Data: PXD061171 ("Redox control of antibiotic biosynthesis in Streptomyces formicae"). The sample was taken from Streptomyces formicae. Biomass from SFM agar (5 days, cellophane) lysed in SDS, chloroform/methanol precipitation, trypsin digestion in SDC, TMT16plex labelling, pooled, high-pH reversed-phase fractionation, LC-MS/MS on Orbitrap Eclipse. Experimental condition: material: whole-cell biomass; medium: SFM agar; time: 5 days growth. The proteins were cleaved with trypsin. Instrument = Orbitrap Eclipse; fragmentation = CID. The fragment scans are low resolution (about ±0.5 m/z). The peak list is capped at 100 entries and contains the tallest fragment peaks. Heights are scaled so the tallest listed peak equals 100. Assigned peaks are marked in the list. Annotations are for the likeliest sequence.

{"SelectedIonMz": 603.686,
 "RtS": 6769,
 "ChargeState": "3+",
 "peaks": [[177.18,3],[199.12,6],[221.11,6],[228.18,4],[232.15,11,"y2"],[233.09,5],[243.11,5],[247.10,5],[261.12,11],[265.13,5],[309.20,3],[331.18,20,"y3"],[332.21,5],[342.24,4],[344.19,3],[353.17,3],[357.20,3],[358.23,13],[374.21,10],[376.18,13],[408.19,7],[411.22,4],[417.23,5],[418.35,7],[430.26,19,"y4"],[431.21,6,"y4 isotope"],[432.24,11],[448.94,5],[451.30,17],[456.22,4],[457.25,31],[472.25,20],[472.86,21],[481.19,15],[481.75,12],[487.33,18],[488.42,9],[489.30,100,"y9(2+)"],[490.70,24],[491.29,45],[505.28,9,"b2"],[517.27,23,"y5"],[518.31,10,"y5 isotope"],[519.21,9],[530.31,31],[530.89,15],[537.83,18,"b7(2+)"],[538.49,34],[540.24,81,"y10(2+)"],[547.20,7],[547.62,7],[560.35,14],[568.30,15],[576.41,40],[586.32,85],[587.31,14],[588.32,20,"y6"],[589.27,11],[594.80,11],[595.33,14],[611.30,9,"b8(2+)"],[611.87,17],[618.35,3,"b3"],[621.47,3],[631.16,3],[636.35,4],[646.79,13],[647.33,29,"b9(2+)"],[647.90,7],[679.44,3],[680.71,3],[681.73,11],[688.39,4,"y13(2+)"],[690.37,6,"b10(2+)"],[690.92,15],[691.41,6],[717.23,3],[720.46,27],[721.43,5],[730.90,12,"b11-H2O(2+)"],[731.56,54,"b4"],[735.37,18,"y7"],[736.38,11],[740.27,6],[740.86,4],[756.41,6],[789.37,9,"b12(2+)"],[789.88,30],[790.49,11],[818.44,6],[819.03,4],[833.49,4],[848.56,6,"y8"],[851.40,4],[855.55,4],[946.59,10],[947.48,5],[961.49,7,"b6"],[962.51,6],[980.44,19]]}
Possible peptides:
#1 [TMTpro]-EALLTELFASVVGR: firm, 99%
Elemental formula: C76[13C]7H138N18[15N]2O24
Intensity explained: 34%
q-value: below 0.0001
Protein's organism: Streptomyces formicae
Observed mass: 1808.036 Da